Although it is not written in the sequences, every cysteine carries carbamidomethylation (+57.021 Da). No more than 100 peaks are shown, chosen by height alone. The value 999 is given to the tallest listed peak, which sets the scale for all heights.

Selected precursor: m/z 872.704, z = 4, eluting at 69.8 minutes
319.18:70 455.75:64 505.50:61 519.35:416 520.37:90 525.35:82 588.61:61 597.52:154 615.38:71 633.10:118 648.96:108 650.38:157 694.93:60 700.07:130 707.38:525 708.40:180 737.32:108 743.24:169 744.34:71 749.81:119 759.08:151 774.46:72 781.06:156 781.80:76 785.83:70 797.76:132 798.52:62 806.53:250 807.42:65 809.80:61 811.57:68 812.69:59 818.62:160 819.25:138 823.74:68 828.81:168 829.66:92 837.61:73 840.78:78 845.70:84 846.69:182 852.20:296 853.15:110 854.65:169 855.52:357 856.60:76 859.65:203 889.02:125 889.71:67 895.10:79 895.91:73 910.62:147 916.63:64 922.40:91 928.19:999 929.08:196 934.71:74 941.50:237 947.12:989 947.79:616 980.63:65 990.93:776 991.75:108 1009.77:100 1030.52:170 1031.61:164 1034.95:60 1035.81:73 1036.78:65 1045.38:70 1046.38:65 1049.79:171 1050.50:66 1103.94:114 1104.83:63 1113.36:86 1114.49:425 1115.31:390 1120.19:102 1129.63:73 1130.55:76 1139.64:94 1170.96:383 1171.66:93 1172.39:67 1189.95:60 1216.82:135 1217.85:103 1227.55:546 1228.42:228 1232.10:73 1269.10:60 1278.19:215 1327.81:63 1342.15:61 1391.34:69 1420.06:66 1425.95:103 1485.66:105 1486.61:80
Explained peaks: 505.50 is b9²⁺, 519.35 is y4, 520.37 is y4+i, 650.38 is y5, 707.38 is y6, 708.40 is y6+i, 743.24 is b20³⁺, 781.06 is b21³⁺, 806.53 is y7, 807.42 is y7+i, 818.62 is b22³⁺, 910.62 is b8, 928.19 is b25³⁺, 934.71 is y8, 947.12 is b26³⁺, 990.93 is b27³⁺, 1009.77 is b9, 1049.79 is b19²⁺, 1103.94 is y19²⁺, 1114.49 is b20²⁺, 1170.96 is b21²⁺, 1227.55 is b22²⁺, 1391.34 is b25²⁺, 1420.06 is b26²⁺, 1485.66 is b27²⁺
Proposed peptide: [+26.0157]-VRGMDIVIVTTANTDEEARELLTQVGMPFQK
Probability correct: 60%
Could also be: -
Neutral mass: 3486.787 Da

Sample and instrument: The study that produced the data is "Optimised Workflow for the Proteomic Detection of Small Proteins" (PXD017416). Sample origin: Bacillus subtilis subsp. subtilis str. 168. Conditions of this sample: strain: 168 trp+; material: cells (intracellular proteins); extract: Lys-C digest; method: LTQ Orbitrap Elite, CID. Dissociation method: CID. Fragment masses are of low resolution, good to about 0.5 m/z.